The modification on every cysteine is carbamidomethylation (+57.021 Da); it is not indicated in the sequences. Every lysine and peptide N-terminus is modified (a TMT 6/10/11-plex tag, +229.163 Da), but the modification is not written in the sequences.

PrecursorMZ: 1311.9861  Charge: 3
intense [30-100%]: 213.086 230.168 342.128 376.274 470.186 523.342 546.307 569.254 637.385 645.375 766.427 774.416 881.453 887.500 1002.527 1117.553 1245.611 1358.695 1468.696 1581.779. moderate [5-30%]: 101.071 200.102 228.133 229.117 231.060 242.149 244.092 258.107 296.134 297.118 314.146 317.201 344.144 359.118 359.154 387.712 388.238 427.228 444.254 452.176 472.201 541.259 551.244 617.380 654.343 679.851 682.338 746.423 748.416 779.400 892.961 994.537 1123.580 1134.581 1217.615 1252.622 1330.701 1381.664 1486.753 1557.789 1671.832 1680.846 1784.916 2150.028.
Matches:
* SAGTVELDDQIQANLPDEQVLSEEEIDENFK (near certain)
Calculated monoisotopic mass: 3932.9421 Da
Precursor error: -1.4 ppm
Intensity explained: 91%
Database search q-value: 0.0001
Order not fixed by the main ion series: G3-T4, P16-Q19
Annotated peaks: 101.071 imm. Q, 200.102 int QA, 213.086 int PD, 228.133 int NL, 229.117 int VE, 230.168 whole tag, 231.060 int DD, 242.149 int QI, 244.092 int DQ, 258.107 int EQ, 314.146 int QAN, 317.201 b1, 342.128 int PDE, 344.144 int LDD, 359.118 int DDQ, 376.274 y1, 388.238 b2, 427.228 int IQAN, 470.186 int PDEQ, 472.201 int LDDQ, 523.342 y2, 546.307 b4, 569.254 int PDEQV, 617.380 a5, 637.385 y3, 645.375 b5, 682.338 int PDEQVL, 746.423 a6, 748.416 y4-H2O, 766.427 y4, 774.416 b6, 881.453 y5, 887.500 b7, 994.537 y6, 1002.527 b8, 1117.553 b9, 1123.580 y7, 1217.615 a10, 1245.611 b10, 1252.622 y8, 1330.701 a11, 1358.695 b11, 1381.664 y9, 1468.696 y10, 1486.753 b12, 1557.789 b13, 1581.779 y11, 1671.832 b14, 1680.846 y12, 1784.916 b15, 2150.028 y16

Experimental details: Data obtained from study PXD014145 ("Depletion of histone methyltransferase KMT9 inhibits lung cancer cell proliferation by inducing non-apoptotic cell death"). Sample from Homo sapiens. Recorded for this sample: strain: A549; material: cells; time: 3 days after transfection; medium: DMEM with 10% fetal calf serum; mixed conditions: siControl and siKMT9alpha knock-down, 4 replicates each. Digestion was done with trypsin. Fragmentation by HCD; spectra measured on Q Exactive.